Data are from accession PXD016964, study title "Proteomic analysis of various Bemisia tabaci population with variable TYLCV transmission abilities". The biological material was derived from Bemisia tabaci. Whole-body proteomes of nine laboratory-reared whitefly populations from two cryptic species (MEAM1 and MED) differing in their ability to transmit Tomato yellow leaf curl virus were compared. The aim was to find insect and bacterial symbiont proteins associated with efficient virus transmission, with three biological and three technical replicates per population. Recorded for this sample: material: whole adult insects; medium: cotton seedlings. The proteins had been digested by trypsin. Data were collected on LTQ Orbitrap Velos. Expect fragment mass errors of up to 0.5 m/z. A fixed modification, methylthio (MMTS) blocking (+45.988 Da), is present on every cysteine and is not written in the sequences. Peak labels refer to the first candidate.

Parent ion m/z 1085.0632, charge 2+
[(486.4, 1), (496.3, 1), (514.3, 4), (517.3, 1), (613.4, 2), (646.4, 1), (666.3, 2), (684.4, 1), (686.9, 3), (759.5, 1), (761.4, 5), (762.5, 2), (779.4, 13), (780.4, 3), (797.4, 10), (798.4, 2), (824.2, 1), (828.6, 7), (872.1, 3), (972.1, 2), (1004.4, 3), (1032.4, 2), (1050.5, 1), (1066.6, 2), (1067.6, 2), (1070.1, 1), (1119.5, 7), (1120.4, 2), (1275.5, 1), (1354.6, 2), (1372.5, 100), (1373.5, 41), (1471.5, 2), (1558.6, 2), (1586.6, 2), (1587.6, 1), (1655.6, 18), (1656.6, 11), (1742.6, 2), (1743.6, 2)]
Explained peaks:
- b5, 514.3
- y5, 517.3
- y14++, 686.9
- b8-H2O, 779.4
- b8-H2O M+1, 780.4
- b8, 797.4
- b8 M+1, 798.4
- y17++, 828.6
- y18++, 872.1
- y20++, 972.1
- y10, 1004.4
- b11, 1050.5
- y11, 1119.5
- y11 M+1, 1120.4
- y14, 1372.5
- y14 M+1, 1373.5
- y17, 1655.6
- y17 M+1, 1656.6
- y18, 1742.6
- y18 M+1, 1743.6
Sequence: LIEASPSVPGVDSSALEADLAK
Assignment confidence: firm
Mods: none
Precursor error: -4.3 ppm
Explained intensity: 88%
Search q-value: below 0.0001
Precursor neutral mass: 2168.112 Da
Residues the ladder does not order: E3-A4, P6-V8, P9-V11, S13-E17, A18-K22